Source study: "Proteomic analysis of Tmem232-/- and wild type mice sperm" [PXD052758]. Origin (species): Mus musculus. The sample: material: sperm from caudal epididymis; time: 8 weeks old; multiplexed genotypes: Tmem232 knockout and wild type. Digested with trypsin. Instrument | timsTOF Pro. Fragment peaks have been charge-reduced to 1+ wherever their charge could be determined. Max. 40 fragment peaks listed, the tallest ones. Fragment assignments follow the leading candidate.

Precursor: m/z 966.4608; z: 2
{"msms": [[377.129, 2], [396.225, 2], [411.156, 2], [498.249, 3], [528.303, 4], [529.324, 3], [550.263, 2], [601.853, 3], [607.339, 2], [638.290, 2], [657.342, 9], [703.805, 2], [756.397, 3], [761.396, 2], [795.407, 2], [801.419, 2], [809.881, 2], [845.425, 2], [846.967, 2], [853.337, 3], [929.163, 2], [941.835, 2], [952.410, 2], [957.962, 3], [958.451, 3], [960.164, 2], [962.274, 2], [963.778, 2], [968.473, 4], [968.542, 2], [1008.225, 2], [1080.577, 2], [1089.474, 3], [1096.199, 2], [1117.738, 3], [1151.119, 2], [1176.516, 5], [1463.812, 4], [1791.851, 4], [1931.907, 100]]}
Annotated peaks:
- p, 1931.907
- b6, 657.342
- y9, 1176.516
- b5, 528.303
- y6, 853.337
- y8, 1089.474
- p-NH3++, 957.962
- y7, 952.410
- y10++, 638.290
Candidates:
* [Acetyl]-VSSVLEVSHVFC[Carbamidomethyl]C[Carbamidomethyl]PNR, 0.90
Formula: C82H130N24O26S2; Theoretical neutral mass: 1930.9030 Da; Mass error: +2.1 ppm; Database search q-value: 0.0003; Precursor neutral mass: 1930.907 Da